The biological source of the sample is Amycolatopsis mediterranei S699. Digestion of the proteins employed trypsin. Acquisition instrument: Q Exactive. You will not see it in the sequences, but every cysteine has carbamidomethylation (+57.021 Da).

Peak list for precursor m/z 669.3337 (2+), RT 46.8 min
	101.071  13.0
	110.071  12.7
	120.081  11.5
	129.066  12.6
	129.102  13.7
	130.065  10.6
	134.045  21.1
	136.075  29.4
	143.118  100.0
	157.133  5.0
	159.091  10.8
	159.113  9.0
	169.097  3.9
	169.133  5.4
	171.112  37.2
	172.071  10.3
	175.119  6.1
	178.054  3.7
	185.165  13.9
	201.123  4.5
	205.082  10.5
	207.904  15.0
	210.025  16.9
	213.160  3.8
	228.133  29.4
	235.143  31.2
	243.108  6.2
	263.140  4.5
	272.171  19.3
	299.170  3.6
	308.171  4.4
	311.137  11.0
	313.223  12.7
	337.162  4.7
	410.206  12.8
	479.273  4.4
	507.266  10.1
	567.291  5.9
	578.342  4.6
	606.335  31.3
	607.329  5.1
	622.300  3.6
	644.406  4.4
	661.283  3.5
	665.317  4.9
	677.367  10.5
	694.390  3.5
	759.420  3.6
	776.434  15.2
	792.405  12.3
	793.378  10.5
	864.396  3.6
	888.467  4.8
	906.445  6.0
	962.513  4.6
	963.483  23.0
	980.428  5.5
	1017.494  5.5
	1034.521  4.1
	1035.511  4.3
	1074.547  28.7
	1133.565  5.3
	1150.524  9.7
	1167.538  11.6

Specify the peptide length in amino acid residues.
Residues: 13.

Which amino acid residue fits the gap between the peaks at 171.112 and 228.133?
Observed 57.021, residue mass 57.021, matched to glycine (G).

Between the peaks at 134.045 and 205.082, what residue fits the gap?
The step is 71.037; alanine (A) has residue mass 71.037 and matches it.

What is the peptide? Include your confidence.
AVGLQAHVWNGAD (secure, 98%)

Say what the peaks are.
Imm-Q 101.071
Imm-H 110.071
y1 134.045
a2 143.118
Imm-W 159.091
b2 171.112
y2 205.082
b3 228.133
NGA internal 243.108
GLQ internal 299.170
AHV internal 308.171
b11++ 567.291
y6 661.283
b7 677.367
b8-NH3 759.420
b8 776.434
b9 962.513
y9-NH3 980.428
b11 1133.565
y11-NH3 1150.524
y11 1167.538

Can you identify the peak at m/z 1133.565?
You are looking at b11 at m/z 1133.565, which corresponds to the first 11 residues (AVGLQAHVWNG), charge 1+.

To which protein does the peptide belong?
Hydrolase of the HAD superfamily protein (RAM_46550, A0A9R0UEP6), residues 173 to 185.

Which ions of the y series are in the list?
y1, y2, y6 and y11.

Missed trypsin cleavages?
No site was missed.